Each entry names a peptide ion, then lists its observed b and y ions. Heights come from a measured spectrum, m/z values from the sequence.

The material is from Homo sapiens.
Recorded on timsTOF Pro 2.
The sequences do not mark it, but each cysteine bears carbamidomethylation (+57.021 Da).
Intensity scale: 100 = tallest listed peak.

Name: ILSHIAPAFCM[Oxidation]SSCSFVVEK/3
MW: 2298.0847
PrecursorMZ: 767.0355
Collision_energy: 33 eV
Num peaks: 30
276.155 59 y2
366.724 91 b7^2+
375.224 63 y3
402.242 86 b8^2+
451.266 64 b4
474.292 60 y4
475.777 67 b9^2+
478.231 72 y8^2+
555.792 70 b10^2+
564.350 48 b5
595.265 50 y10^2+
621.361 68 y5
629.310 100 b11^2+
635.388 48 b6
672.826 63 b12^2+
675.280 47 y11^2+
708.393 83 y6
716.342 62 b13^2+
748.815 97 y12^2+
803.477 76 b8
832.859 56 y14^2+
868.423 92 y7
924.920 69 y16^2+
950.546 76 b9
955.455 47 y8
962.941 61 b17^2+
1012.476 64 b18^2+
1042.487 47 y9
1110.576 31 b10
1189.523 29 y10

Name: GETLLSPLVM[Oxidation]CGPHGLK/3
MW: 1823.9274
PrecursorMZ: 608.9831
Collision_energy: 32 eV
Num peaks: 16
288.119 38 b3
317.218 38 y3
401.203 46 b4
514.287 41 b5
608.352 62 y6
612.815 100 y11^2+
656.331 54 y12^2+
712.873 51 y13^2+
768.382 52 y7
769.415 46 y14^2+
811.456 26 b8
819.939 35 y15^2+
915.418 41 y8
1014.486 25 y9
1127.570 9 y10
1311.655 23 y12

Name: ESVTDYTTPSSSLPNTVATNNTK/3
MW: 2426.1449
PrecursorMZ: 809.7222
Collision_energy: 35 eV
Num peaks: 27
217.082 28 b2
316.150 21 b3
476.246 22 y4
530.275 100 y10^2+
532.225 30 b5
577.294 29 y5
630.333 29 y12^2+
648.331 72 y6
695.288 22 b6
717.365 31 y14^2+
747.400 24 y7
765.892 79 y15^2+
796.336 20 b7
816.415 31 y16^2+
848.447 18 y8
866.939 37 y17^2+
897.384 44 b8
962.490 19 y9
1056.508 22 y20^2+
1059.543 32 y10
1081.468 9 b10
1168.500 6 b11
1172.627 22 y11
1255.532 10 b12
1259.659 11 y12
1346.691 21 y13
1368.617 12 b13

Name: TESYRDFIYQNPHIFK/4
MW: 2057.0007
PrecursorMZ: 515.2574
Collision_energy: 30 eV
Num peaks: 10
378.214 100 y6^2+
407.265 93 y3
450.198 11 b7^2+
506.740 43 b8^2+
544.324 69 y4
641.377 89 y5
752.321 30 b6
755.420 48 y6
883.478 56 y7
899.389 46 b7

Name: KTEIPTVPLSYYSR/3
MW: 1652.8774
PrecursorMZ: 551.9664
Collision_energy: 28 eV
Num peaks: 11
425.214 30 y3
443.227 100 y7^2+
472.277 14 b4
533.811 31 b10^2+
588.278 38 y4
591.811 40 y10^2+
670.377 55 b6
675.310 68 y5
769.445 42 b7
788.394 28 y6
885.446 30 y7

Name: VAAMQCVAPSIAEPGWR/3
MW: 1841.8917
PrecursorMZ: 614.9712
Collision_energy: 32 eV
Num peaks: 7
506.764 93 y9^2+
515.273 100 y4
644.315 81 y5
715.352 61 y6
760.348 97 b7
831.385 40 b8
1012.521 59 y9

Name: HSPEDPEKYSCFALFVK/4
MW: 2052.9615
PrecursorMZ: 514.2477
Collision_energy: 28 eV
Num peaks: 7
451.194 42 b4
506.334 58 y4
566.221 54 b5
577.371 100 y5
585.757 62 b10^2+
724.439 23 y6
792.316 23 b7

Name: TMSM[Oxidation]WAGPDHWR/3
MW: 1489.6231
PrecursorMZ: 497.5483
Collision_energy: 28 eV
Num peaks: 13
320.127 40 b3
361.198 32 y2
384.183 100 y6^2+
419.701 70 y7^2+
498.257 40 y3
512.741 53 y8^2+
586.259 61 y9^2+
629.775 75 y10^2+
695.295 41 y11^2+
710.337 54 y5
767.358 60 y6
838.395 28 y7
1024.475 32 y8

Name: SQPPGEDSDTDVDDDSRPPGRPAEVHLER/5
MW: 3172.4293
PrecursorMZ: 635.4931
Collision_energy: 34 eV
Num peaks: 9
277.656 100 y4^2+
313.151 84 b3
327.190 88 y5^2+
417.246 51 y3
427.230 76 y7^2+
653.373 59 y5
679.370 95 y12^2+
950.505 6 y8
1160.999 84 b22^2+

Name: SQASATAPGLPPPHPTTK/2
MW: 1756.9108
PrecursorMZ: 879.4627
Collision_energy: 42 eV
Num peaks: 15
287.135 63 b3
374.167 100 b4
445.204 87 b5
446.261 74 y4
546.252 87 b6
617.289 80 b7
680.373 14 y6
714.342 78 b8
777.425 91 y7
874.478 64 y8
884.447 80 b10
1044.584 65 y10
1141.636 78 y11
1212.674 33 y12
1313.721 59 y13

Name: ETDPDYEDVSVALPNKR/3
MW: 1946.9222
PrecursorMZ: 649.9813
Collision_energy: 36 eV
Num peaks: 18
231.098 10 b2
442.769 25 y8^2+
514.310 84 y4
549.817 71 y10^2+
614.338 73 y11^2+
627.394 13 y5
695.870 75 y12^2+
698.431 54 y6
753.383 70 y13^2+
797.499 75 y7
801.910 100 y14^2+
850.310 56 b7
859.423 14 y15^2+
884.531 75 y8
965.337 31 b8
983.600 26 y9
1098.627 53 y10
1390.733 46 y12

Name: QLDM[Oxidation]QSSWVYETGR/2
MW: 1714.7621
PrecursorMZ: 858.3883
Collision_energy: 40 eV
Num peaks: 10
333.188 50 y3
462.231 78 y4
504.212 63 b4
625.294 62 y5
632.271 53 b5
719.303 48 b6
724.362 60 y6
910.442 66 y7
997.474 36 y8
1091.483 100 b9